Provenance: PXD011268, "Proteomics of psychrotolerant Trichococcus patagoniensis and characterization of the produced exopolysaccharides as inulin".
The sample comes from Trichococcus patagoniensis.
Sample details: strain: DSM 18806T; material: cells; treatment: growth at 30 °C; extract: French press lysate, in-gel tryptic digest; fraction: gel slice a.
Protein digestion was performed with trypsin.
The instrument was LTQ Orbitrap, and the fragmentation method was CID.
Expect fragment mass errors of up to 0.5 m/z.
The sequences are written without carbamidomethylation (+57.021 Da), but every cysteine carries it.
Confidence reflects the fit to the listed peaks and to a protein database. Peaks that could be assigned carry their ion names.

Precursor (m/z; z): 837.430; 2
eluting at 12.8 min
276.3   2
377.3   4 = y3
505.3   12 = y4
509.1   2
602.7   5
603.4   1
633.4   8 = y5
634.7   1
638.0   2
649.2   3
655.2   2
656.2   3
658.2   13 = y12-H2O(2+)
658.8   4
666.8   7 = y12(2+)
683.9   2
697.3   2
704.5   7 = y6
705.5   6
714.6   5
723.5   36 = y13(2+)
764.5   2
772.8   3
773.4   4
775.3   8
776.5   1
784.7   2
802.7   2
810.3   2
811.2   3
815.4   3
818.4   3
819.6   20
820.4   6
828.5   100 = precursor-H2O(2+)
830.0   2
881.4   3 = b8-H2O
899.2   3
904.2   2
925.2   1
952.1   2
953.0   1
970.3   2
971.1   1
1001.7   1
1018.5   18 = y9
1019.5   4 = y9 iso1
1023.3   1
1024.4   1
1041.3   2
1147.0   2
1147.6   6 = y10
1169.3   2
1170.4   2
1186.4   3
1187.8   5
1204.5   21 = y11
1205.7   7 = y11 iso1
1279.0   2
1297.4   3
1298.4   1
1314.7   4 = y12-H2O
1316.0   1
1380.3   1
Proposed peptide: EVLQGENEAAKQTTR (99%)
Mods: none
Chemical formula: C68H116N22O27
Theoretical neutral mass: 1672.8380 Da
Matched intensity: 63%
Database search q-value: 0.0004
Organism: Trichococcus patagoniensis
Stretches of unproven order: E1-V2, N7-A9, T13-R15